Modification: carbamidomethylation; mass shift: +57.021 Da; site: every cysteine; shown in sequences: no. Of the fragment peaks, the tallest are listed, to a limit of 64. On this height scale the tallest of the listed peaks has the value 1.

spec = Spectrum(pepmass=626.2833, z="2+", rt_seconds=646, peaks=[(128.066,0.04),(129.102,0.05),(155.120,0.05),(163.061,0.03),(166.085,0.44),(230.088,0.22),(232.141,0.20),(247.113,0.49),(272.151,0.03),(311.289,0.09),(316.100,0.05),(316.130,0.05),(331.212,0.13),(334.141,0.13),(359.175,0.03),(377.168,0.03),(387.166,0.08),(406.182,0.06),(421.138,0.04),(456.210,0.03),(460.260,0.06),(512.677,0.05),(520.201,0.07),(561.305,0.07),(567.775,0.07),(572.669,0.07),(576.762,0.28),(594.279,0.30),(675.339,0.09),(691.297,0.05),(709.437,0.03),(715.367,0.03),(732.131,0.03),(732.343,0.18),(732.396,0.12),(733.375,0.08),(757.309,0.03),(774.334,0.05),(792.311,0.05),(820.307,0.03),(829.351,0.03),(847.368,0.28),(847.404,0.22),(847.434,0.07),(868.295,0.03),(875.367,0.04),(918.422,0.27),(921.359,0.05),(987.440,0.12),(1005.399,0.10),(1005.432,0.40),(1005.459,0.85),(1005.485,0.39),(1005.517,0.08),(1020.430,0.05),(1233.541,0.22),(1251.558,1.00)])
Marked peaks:
- 232.14: y2 +GR
- 331.21: y3 +V
- 460.26: y4 +E
- 561.31: y5 +T
- 675.34: y6 +N
- 732.34: y7 +G
- 847.40: y8 +D
- 918.42: y9 +A
- 1005.46: y10 +S
- 576.76: y11^2 +M(ox)
- 247.11: b2 +VM(ox)
- 334.14: b3 +S
- 520.20: b5 +AD
- 691.30: b7 +GN
- 792.31: b8 +T
- 921.36: b9 +E
- 1020.43: b10 +V
- 829.35: y8-18
- 987.44: y10-18
- 316.13: b3-18
- 387.17: b4-18
- 456.21: b5-64
- 774.33: b8-18
- 594.28: prec-64^2
- 1251.56: prec
- 421.14: internal-M(ox)SAD
Proposed peptide: VM(ox)SADGNTEVGR - 0.99
Molecular formula: C48H82N16O21S
Calculated monoisotopic mass: 1250.5561 Da
Mass error: -3.2 ppm
Matched intensity: 60%
Cleavages seen: 10 of 11
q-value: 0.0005

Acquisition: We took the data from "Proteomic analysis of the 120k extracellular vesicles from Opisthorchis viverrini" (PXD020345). Sampled organism(s): Opisthorchis viverrini. Conditions of this sample: material: 120k extracellular vesicles from adult worm excretory/secretory products; medium: RPMI 1640 with 1% glucose; extract: intravesicular cargo proteins (sonication release); fraction: gel slice 3. Digestion was done with trypsin. Data were collected on TripleTOF 6600.